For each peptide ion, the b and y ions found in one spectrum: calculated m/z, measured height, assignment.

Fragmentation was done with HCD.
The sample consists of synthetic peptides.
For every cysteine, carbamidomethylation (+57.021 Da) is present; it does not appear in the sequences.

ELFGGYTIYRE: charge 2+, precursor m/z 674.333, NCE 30
{148.060, 10} = y1
{243.134, 539} = b2
{304.162, 130} = y2
{390.202, 30} = b3
{447.224, 20} = b4
{467.225, 320} = y3
{479.735, 10} = y8^2+
{504.245, 10} = b5
{553.269, 40} = y9^2+
{580.309, 220} = y4
{681.357, 589} = y5
{844.420, 210} = y6
{901.441, 400} = y7
{958.463, 999} = y8
{1105.531, 659} = y9
{1218.615, 10} = y10

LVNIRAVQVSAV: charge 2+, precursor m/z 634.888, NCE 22
{118.086, 143} = y1
{189.123, 682} = y2
{213.160, 254} = b2
{276.155, 856} = y3
{327.203, 111} = b3
{375.224, 333} = y4
{440.287, 48} = b4
{447.780, 555} = b8^2+
{497.314, 793} = b9^2+
{503.282, 301} = y5
{528.812, 32} = y10^2+
{540.830, 999} = b10^2+
{576.348, 571} = b11^2+
{596.388, 63} = b5
{602.351, 32} = y6
{667.425, 63} = b6
{766.493, 317} = b7
{829.489, 48} = y8
{894.552, 365} = b8
{942.573, 16} = y9
{993.620, 587} = b9
{1056.616, 143} = y10
{1080.652, 270} = b10
{1151.690, 95} = b11

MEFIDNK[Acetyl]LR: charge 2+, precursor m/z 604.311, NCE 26
{175.119, 80} = y1
{261.090, 819} = b2
{288.203, 80} = y2
{344.193, 10} = y5^2+
{400.735, 30} = y6^2+
{408.159, 440} = b3
{458.309, 50} = y3
{474.269, 300} = y7^2+
{521.243, 40} = b4
{538.790, 30} = y8^2+
{572.352, 200} = y4
{636.270, 30} = b5
{687.378, 909} = y5
{800.462, 529} = y6
{920.418, 20} = b7
{947.531, 999} = y7
{1076.573, 170} = y8

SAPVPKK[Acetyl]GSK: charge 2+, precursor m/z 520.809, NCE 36
{147.113, 30} = y1
{159.076, 80} = b2
{256.129, 110} = b3
{291.166, 20} = y3
{343.713, 200} = y6^2+
{355.198, 20} = b4
{393.248, 20} = y7^2+
{441.774, 240} = y8^2+
{461.272, 100} = y4
{477.293, 30} = y9^2+
{589.367, 30} = y5
{686.420, 999} = y6
{785.488, 70} = y7
{882.541, 160} = y8

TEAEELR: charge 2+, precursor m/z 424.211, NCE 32
{175.119, 110} = y1
{231.098, 240} = b2
{288.203, 230} = y2
{302.135, 30} = b3
{417.246, 150} = y3
{546.288, 190} = y4
{617.325, 999} = y5
{746.368, 160} = y6

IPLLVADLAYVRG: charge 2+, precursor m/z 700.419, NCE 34
{211.144, 999} = b2
{232.140, 40} = y2
{324.228, 879} = b3
{331.209, 40} = y3
{437.312, 170} = b4
{494.272, 70} = y4
{536.381, 40} = b5
{565.309, 120} = y5
{643.877, 100} = y12^2+
{678.393, 330} = y6
{722.445, 20} = b7
{793.420, 220} = y7
{864.457, 639} = y8
{963.526, 599} = y9
{1076.610, 430} = y10
{1189.694, 240} = y11
{1286.747, 80} = y12

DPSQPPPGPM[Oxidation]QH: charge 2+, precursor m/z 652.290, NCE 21
{156.077, 20} = y1
{213.087, 40} = b2
{300.119, 40} = b3
{428.178, 649} = b4
{438.705, 210} = y8^2+
{502.735, 30} = y9^2+
{525.230, 70} = b5
{546.251, 30} = y10^2+
{594.777, 30} = y11^2+
{622.283, 20} = b6
{682.298, 40} = y6
{779.350, 110} = y7
{876.403, 999} = y8

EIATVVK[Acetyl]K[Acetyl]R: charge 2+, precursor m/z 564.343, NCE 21
{175.119, 90} = y1
{243.134, 230} = b2
{307.703, 20} = y4^2+
{314.171, 130} = b3
{345.224, 140} = y2
{357.237, 80} = y5^2+
{407.761, 160} = y6^2+
{415.219, 100} = b4
{443.279, 290} = y7^2+
{499.821, 20} = y8^2+
{514.287, 100} = b5
{515.330, 470} = y3
{613.356, 50} = b6
{614.398, 999} = y4
{713.467, 430} = y5
{783.461, 20} = b7
{814.515, 350} = y6
{885.552, 519} = y7
{953.567, 20} = b8